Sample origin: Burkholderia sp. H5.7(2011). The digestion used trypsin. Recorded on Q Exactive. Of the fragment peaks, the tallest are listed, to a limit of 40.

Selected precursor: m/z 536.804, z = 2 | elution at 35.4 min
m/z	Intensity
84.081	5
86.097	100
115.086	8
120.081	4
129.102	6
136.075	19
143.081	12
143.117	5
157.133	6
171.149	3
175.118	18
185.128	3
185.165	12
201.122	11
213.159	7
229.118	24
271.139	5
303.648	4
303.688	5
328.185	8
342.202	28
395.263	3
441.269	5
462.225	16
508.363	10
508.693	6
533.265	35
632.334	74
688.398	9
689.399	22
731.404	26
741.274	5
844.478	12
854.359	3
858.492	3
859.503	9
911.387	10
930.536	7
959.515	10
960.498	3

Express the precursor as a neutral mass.
The expression (m/z − 1.00728) × 2 evaluates to 1071.593 Da.

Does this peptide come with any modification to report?
None.

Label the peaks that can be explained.
175.118 is y1; 462.225 is y4; 533.265 is y5; 632.334 is y6; 731.404 is y7; 844.478 is y8; 959.515 is y9; 229.118 is b2; 342.202 is b3; 441.269 is b4; 201.122 is a2; 185.165 is int LV-CO; 213.159 is int LV; 328.185 is int DLV; 86.097 is imm(L/I)

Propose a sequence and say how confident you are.
LDLVVAGTER, probability 99%

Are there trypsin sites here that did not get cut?
None.

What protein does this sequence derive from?
Polyribonucleotide nucleotidyltransferase (pnp, A0A103Z2Z1, Burkholderia cepacia), residues 177 to 186; number of other genes with the same peptide: 1.